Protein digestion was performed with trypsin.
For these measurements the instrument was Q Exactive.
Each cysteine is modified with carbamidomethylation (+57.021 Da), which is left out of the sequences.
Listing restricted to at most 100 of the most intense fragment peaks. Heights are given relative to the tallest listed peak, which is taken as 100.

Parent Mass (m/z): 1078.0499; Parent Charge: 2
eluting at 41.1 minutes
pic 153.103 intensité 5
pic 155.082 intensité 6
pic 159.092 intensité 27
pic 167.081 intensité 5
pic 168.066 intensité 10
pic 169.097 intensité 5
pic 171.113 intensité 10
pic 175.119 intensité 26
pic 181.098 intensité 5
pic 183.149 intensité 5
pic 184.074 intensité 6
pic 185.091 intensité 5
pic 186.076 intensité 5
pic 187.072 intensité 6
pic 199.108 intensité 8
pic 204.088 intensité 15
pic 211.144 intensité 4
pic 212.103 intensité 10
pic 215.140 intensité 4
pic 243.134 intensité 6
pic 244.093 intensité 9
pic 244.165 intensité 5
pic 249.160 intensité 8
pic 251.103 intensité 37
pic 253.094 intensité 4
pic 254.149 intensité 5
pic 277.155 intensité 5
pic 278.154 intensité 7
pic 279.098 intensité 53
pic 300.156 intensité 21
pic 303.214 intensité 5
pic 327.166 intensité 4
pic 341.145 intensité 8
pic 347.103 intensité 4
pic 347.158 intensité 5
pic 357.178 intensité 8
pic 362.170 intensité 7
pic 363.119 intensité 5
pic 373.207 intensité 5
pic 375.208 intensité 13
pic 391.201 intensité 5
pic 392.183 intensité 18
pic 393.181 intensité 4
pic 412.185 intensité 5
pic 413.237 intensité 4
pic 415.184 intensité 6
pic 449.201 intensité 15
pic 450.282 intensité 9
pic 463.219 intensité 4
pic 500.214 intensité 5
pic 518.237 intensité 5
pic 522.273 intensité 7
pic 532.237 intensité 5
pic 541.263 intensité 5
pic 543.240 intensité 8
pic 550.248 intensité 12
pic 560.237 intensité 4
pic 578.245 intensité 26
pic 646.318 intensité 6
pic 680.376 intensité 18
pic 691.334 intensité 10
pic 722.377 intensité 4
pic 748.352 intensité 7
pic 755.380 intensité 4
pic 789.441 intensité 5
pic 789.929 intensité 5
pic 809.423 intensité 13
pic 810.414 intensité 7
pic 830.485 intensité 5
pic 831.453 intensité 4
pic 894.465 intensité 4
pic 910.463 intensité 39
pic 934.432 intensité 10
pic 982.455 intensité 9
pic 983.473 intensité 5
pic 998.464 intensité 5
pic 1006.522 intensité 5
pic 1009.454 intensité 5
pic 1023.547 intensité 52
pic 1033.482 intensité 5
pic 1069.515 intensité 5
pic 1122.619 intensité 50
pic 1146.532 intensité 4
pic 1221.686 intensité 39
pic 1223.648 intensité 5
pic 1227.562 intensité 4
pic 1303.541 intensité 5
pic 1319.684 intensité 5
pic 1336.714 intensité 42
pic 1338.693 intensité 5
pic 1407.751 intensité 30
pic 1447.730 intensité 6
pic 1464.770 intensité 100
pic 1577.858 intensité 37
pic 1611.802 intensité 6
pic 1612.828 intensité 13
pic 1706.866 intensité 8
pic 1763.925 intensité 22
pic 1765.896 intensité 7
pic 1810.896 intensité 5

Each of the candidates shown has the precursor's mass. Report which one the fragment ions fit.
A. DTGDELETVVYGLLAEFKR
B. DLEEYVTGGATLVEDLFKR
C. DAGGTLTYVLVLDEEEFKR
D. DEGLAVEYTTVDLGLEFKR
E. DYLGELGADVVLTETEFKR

DYLGELGADVVLTETEFKR, choice E. Totals of matched b and y ions: 3 for A, 3 for B, 6 for C, 4 for D and 22 for E.

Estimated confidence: firm, 99%
Peaks accounted for: [(171.113, "internal LG"), (175.119, "y1"), (187.072, "internal GE"), (215.140, "internal LT"), (243.134, "internal EL"), (244.093, "internal GAD"), (249.160, "internal YL-CO"), (251.103, "a2"), (277.155, "internal YL"), (279.098, "b2"), (300.156, "internal LGE"), (303.214, "y2"), (357.178, "internal GELG"), (392.183, "b3"), (413.237, "internal LGEL"), (449.201, "b4"), (450.282, "y3"), (463.219, "internal YLGE"), (550.248, "a5"), (560.237, "b5-H2O"), (578.245, "b5"), (680.376, "y5"), (691.334, "b6"), (748.352, "b7"), (789.441, "y14^2+"), (809.423, "y6"), (910.463, "y7"), (1006.522, "y8-NH3"), (1023.547, "y8"), (1033.482, "b10"), (1122.619, "y9"), (1221.686, "y10"), (1319.684, "y11-NH3"), (1336.714, "y11"), (1407.751, "y12"), (1447.730, "y13-NH3"), (1464.770, "y13"), (1577.858, "y14"), (1763.925, "y16")]